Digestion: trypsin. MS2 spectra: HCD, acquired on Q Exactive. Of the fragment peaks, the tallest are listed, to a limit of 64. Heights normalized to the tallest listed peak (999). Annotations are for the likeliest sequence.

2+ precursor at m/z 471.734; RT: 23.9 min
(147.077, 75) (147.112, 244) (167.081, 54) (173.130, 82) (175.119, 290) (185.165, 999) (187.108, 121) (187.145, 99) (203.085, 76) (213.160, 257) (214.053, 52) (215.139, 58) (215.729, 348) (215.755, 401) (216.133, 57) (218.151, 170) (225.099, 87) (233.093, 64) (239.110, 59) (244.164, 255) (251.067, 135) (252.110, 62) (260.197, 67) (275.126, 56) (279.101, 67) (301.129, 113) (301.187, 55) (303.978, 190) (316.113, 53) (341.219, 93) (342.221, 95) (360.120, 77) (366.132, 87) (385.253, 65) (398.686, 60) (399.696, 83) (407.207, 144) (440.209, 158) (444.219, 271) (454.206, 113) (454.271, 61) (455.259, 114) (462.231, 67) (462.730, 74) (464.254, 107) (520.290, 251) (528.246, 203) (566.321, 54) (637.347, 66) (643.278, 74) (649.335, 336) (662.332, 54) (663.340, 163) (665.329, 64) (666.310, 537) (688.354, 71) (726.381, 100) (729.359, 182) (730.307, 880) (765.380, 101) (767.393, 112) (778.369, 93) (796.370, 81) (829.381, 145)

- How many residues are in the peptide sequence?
  Residues: 8.

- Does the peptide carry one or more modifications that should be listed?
  Yes, it bears oxidation on M6.

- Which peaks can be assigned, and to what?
  147.112 is y1, 218.151 is y2, 528.246 is y4, 643.278 is y5, 730.307 is y6, 829.381 is y7, 213.160 is b2, 796.370 is b7, 301.187 is y3-CH4SO, 464.254 is y4-CH4SO, 666.310 is y6-CH4SO, 765.380 is y7-CH4SO, 185.165 is a2, 462.730 is p-H2O++, 366.132 is internal SDY

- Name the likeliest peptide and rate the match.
  LVSDYM(ox)AK [0.99]

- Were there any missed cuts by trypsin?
  There are none.

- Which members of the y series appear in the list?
  y1, y2, y4, y5, y6 and y7.

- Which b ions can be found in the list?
  b2 and b7.